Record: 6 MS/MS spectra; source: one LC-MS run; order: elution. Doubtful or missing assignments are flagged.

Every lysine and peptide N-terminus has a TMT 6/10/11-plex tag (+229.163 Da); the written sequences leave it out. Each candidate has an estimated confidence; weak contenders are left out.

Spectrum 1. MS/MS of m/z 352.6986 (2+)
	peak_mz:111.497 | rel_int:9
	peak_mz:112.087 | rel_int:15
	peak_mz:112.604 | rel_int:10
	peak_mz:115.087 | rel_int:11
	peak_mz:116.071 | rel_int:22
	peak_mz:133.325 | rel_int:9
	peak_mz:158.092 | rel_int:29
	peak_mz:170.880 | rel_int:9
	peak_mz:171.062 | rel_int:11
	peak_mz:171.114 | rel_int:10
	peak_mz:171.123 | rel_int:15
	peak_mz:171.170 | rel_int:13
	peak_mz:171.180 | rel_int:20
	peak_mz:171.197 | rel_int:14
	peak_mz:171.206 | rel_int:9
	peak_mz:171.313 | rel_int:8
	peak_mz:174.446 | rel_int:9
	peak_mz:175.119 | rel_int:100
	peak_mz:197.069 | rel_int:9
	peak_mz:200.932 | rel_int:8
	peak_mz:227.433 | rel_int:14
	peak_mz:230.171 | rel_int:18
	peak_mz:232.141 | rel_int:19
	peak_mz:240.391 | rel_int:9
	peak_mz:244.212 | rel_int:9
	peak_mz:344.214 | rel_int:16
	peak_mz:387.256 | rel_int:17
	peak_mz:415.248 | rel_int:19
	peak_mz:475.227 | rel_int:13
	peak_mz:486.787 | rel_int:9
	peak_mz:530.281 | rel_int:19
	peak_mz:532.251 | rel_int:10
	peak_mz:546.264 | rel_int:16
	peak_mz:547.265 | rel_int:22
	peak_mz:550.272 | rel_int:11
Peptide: no peptide assigned

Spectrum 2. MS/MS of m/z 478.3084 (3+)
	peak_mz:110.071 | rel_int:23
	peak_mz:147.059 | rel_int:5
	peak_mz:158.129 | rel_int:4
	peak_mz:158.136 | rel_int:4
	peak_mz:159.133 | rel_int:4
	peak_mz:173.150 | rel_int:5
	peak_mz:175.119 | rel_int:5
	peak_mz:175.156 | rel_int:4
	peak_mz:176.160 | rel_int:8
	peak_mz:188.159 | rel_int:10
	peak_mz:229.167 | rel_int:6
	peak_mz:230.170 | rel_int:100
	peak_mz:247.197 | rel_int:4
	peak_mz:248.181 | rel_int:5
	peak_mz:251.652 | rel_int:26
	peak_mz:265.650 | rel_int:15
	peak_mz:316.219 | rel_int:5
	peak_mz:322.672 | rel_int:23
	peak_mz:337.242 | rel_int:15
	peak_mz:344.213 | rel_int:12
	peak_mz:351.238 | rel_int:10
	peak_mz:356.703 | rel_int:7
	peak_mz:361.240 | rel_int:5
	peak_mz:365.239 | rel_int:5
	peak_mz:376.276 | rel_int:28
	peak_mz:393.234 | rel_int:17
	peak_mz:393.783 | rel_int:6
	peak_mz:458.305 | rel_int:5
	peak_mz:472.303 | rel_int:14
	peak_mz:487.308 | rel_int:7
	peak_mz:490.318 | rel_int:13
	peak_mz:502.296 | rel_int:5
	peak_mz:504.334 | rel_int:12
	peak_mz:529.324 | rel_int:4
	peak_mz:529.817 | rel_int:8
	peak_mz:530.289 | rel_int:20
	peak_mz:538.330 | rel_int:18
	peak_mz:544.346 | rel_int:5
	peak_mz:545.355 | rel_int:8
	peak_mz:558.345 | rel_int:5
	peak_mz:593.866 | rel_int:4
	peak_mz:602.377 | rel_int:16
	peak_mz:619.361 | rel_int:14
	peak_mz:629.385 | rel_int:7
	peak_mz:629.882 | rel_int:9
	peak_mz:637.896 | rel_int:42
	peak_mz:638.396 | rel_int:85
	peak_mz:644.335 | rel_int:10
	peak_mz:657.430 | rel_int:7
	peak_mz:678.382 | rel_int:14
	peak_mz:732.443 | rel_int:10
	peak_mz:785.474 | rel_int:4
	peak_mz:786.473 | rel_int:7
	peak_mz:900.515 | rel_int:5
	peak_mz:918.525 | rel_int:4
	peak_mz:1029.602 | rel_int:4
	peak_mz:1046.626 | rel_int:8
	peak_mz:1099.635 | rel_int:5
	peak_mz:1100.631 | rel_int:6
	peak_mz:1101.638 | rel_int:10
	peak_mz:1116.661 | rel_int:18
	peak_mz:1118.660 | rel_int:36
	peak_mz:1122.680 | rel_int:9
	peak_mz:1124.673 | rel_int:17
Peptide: unknown

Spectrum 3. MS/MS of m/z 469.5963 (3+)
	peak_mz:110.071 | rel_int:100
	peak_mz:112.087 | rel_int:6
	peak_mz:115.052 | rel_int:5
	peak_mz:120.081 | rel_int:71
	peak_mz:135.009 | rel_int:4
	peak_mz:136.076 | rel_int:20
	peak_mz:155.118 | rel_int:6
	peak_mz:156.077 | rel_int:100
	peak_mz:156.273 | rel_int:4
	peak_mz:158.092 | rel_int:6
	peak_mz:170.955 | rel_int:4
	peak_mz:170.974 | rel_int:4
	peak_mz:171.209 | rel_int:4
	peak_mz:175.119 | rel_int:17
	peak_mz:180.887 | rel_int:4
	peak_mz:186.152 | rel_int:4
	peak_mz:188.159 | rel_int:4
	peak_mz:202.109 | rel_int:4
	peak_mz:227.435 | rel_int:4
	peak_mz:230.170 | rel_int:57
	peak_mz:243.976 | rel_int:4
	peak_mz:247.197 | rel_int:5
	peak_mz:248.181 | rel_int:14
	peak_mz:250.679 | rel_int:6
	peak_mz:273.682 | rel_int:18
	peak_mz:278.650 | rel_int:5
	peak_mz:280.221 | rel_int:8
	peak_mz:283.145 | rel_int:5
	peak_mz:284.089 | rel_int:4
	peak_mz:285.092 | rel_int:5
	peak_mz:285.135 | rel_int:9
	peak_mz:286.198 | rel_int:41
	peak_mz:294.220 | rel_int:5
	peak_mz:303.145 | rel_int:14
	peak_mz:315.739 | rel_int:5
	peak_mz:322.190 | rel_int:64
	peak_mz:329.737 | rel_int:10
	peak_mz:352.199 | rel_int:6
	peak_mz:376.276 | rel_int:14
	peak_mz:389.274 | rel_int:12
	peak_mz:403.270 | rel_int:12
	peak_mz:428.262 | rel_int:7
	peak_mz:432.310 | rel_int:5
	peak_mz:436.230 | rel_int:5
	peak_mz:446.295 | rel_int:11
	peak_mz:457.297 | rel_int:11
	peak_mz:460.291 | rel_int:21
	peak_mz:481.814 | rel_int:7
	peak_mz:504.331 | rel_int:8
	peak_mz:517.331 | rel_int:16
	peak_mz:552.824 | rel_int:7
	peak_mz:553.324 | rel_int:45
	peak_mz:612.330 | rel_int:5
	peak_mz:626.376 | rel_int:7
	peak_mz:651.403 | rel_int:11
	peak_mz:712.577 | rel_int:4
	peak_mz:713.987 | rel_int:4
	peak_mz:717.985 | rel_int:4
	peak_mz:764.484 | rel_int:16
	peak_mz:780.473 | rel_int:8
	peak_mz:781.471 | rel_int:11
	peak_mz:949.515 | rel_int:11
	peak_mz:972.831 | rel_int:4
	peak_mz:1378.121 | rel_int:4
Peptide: not identified

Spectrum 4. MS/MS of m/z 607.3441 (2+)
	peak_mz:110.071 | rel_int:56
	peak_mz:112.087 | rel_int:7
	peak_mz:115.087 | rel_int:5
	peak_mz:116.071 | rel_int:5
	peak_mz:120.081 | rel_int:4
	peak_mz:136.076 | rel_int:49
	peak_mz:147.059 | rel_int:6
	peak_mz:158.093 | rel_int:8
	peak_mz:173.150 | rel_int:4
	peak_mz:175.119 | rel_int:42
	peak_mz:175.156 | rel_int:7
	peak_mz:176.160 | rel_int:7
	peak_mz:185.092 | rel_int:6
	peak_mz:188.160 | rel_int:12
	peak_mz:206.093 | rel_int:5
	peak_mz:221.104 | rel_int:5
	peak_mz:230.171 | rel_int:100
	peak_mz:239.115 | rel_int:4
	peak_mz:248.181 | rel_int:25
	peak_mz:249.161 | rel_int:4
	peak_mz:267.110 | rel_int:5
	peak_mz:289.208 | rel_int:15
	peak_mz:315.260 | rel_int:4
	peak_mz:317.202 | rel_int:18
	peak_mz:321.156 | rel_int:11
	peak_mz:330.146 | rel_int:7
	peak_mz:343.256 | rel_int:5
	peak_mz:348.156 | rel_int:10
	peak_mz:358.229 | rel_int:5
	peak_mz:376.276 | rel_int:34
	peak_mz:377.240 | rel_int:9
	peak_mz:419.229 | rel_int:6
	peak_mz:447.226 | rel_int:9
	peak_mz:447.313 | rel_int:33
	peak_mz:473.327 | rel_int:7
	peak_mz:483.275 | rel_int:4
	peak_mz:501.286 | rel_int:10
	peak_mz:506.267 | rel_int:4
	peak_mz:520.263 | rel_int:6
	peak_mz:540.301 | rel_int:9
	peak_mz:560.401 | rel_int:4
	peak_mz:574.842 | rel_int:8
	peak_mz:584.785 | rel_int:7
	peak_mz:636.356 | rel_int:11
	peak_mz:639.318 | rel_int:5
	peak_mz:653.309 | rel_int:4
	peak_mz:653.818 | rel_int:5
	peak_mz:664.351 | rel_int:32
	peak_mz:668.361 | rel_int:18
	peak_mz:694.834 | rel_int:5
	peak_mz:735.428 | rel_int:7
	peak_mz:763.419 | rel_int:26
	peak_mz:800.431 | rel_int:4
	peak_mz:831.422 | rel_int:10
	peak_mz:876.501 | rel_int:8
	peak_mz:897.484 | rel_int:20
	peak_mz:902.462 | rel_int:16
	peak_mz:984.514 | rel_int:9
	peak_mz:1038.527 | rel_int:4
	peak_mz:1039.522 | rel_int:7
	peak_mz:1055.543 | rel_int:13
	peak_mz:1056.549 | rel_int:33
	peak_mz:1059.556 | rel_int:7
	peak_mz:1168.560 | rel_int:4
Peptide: SPSYSSK, 0.80
Matched peaks:
	peak_mz:110.071 | rel_int:56 | id:?
	peak_mz:112.087 | rel_int:7 | id:?
	peak_mz:115.087 | rel_int:5 | id:?
	peak_mz:116.071 | rel_int:5 | id:?
	peak_mz:120.081 | rel_int:4 | id:?
	peak_mz:136.076 | rel_int:49 | id:imm Y
	peak_mz:147.059 | rel_int:6 | id:?
	peak_mz:158.093 | rel_int:8 | id:?
	peak_mz:173.150 | rel_int:4 | id:?
	peak_mz:175.119 | rel_int:42 | id:?
	peak_mz:175.156 | rel_int:7 | id:?
	peak_mz:176.160 | rel_int:7 | id:?
	peak_mz:185.092 | rel_int:6 | id:?
	peak_mz:188.160 | rel_int:12 | id:?
	peak_mz:206.093 | rel_int:5 | id:?
	peak_mz:221.104 | rel_int:5 | id:?
	peak_mz:230.171 | rel_int:100 | id:cleaved tag
	peak_mz:239.115 | rel_int:4 | id:?
	peak_mz:248.181 | rel_int:25 | id:?
	peak_mz:249.161 | rel_int:4 | id:?
	peak_mz:267.110 | rel_int:5 | id:?
	peak_mz:289.208 | rel_int:15 | id:a1
	peak_mz:315.260 | rel_int:4 | id:?
	peak_mz:317.202 | rel_int:18 | id:b1
	peak_mz:321.156 | rel_int:11 | id:?
	peak_mz:330.146 | rel_int:7 | id:int PSY-H2O
	peak_mz:343.256 | rel_int:5 | id:?
	peak_mz:348.156 | rel_int:10 | id:int PSY
	peak_mz:358.229 | rel_int:5 | id:?
	peak_mz:376.276 | rel_int:34 | id:y1
	peak_mz:377.240 | rel_int:9 | id:?
	peak_mz:419.229 | rel_int:6 | id:?
	peak_mz:447.226 | rel_int:9 | id:?
	peak_mz:447.313 | rel_int:33 | id:?
	peak_mz:473.327 | rel_int:7 | id:?
	peak_mz:483.275 | rel_int:4 | id:b3-H2O
	peak_mz:501.286 | rel_int:10 | id:b3
	peak_mz:506.267 | rel_int:4 | id:?
	peak_mz:520.263 | rel_int:6 | id:?
	peak_mz:540.301 | rel_int:9 | id:?
	peak_mz:560.401 | rel_int:4 | id:?
	peak_mz:574.842 | rel_int:8 | id:?
	peak_mz:584.785 | rel_int:7 | id:?
	peak_mz:636.356 | rel_int:11 | id:a4
	peak_mz:639.318 | rel_int:5 | id:?
	peak_mz:653.309 | rel_int:4 | id:?
	peak_mz:653.818 | rel_int:5 | id:?
	peak_mz:664.351 | rel_int:32 | id:b4
	peak_mz:668.361 | rel_int:18 | id:?
	peak_mz:694.834 | rel_int:5 | id:?
	peak_mz:735.428 | rel_int:7 | id:?
	peak_mz:763.419 | rel_int:26 | id:?
	peak_mz:800.431 | rel_int:4 | id:y5
	peak_mz:831.422 | rel_int:10 | id:?
	peak_mz:876.501 | rel_int:8 | id:?
	peak_mz:897.484 | rel_int:20 | id:y6
	peak_mz:902.462 | rel_int:16 | id:?
	peak_mz:984.514 | rel_int:9 | id:?
	peak_mz:1038.527 | rel_int:4 | id:?
	peak_mz:1039.522 | rel_int:7 | id:?
	peak_mz:1055.543 | rel_int:13 | id:?
	peak_mz:1056.549 | rel_int:33 | id:?
	peak_mz:1059.556 | rel_int:7 | id:?
	peak_mz:1168.560 | rel_int:4 | id:?

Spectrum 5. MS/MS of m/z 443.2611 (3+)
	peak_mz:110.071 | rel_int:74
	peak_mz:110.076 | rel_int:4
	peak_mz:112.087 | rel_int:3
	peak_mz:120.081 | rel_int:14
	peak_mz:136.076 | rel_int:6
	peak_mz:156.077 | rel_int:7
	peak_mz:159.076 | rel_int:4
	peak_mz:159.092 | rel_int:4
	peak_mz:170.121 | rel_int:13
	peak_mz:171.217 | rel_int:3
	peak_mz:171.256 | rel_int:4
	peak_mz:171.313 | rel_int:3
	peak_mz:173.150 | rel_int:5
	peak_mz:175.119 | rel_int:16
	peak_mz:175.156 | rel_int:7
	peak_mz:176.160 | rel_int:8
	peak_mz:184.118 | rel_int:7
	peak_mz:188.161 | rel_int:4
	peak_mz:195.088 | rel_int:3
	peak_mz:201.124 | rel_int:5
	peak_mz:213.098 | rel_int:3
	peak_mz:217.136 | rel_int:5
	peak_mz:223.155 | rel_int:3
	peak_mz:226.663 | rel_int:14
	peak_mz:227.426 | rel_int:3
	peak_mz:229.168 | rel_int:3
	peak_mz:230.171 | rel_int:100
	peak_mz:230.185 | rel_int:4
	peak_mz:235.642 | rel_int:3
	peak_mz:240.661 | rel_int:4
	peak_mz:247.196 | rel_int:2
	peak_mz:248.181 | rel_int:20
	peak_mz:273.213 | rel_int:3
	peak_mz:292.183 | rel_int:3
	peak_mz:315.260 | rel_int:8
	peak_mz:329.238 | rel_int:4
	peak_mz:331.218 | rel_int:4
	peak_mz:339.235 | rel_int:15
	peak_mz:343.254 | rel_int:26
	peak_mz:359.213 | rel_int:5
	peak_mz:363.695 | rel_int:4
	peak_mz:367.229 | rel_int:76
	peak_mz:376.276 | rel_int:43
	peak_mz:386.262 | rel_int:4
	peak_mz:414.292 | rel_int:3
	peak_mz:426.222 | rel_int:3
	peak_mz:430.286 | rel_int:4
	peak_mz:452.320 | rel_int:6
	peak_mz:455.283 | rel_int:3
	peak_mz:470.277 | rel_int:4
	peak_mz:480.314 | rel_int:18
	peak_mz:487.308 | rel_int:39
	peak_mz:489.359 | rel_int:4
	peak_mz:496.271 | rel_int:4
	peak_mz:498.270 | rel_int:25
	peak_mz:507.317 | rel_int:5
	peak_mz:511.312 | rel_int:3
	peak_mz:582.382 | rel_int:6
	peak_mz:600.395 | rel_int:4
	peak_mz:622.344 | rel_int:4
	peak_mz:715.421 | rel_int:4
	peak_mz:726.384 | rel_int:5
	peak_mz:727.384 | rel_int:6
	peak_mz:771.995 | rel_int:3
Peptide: unassigned

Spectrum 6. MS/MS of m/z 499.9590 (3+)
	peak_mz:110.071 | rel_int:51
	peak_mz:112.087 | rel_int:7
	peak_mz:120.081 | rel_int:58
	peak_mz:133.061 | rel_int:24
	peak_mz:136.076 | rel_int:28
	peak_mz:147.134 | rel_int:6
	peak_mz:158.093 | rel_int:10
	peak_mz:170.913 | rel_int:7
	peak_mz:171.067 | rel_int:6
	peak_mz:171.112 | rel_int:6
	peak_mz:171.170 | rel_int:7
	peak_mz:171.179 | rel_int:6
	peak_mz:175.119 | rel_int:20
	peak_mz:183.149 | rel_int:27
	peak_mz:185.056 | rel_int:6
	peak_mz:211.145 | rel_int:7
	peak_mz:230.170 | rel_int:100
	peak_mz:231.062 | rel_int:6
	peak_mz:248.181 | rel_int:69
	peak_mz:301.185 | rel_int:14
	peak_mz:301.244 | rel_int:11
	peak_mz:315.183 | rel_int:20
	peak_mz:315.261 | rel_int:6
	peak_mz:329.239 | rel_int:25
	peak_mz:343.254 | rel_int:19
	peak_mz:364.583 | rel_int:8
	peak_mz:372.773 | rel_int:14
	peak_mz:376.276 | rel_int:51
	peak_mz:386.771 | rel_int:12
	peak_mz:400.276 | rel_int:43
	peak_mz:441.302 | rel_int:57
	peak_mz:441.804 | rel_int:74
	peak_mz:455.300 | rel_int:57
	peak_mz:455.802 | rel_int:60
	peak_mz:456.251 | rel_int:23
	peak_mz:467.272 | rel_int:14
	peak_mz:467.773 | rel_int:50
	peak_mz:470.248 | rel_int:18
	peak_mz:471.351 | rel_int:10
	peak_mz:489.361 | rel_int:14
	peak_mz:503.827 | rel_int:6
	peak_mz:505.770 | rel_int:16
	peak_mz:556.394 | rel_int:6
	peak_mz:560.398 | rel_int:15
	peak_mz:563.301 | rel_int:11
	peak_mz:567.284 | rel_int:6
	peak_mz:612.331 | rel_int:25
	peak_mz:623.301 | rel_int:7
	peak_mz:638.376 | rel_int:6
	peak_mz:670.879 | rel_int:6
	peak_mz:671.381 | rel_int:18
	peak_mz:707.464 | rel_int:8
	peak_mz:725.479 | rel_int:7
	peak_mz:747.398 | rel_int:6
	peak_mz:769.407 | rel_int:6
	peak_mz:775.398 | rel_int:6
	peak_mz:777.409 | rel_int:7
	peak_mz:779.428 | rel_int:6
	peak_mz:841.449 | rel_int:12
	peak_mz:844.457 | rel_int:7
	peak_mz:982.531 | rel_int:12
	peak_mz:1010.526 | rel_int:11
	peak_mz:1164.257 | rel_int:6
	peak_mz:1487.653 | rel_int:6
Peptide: not identified

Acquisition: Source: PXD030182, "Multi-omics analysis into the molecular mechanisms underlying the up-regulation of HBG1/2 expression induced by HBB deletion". Sample organism: Homo sapiens. Experimental condition: strain: HUDEP2; material: cells; mixed conditions: wild type and HBB knockout. Enzyme used for proteolysis: trypsin. Spectra were recorded on LTQ Orbitrap using HCD fragmentation.